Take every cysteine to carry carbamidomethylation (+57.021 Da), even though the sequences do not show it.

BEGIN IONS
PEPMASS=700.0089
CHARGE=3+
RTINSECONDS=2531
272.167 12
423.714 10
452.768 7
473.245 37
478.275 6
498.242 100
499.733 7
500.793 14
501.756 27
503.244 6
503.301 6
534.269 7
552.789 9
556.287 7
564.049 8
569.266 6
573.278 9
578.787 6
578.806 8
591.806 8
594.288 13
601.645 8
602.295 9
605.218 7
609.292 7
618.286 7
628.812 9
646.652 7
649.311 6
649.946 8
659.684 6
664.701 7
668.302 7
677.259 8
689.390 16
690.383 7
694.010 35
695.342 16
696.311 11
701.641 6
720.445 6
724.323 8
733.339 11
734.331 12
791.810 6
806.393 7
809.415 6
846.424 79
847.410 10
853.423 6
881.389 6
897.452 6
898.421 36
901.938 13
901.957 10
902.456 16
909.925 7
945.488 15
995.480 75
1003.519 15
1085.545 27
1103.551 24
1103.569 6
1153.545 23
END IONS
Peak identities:
y2	272.167
b8^2	423.714
b10-H3PO4^2	452.768
b9^2	473.245
y9^2	498.242
b10^2	501.756
b11-H3PO4^2	503.301
b12-H2O^2	591.806
parent-H2O^3	694.010
b7	733.339
b8	846.424
y8-NH3	881.389
y8	898.421
b9	945.488
y9	995.480
b11-H2O	1085.545
b11	1103.569
y11	1153.545
Sequence: RAS(ph)LPAGLVGTPPESPSEPR
Conf.: good, 90%
Alternative assignments: nothing close
PTMs: phosphorylation on S3
Backbone bonds with an ion: 7 of 19
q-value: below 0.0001
Organism: Homo sapiens
Order not shown by the fragments: R1-G7, P13-E18, P19-R20

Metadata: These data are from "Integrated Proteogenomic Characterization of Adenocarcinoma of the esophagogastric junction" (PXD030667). Species of origin: Homo sapiens. Protease used: trypsin. The spectra were recorded on autoflex.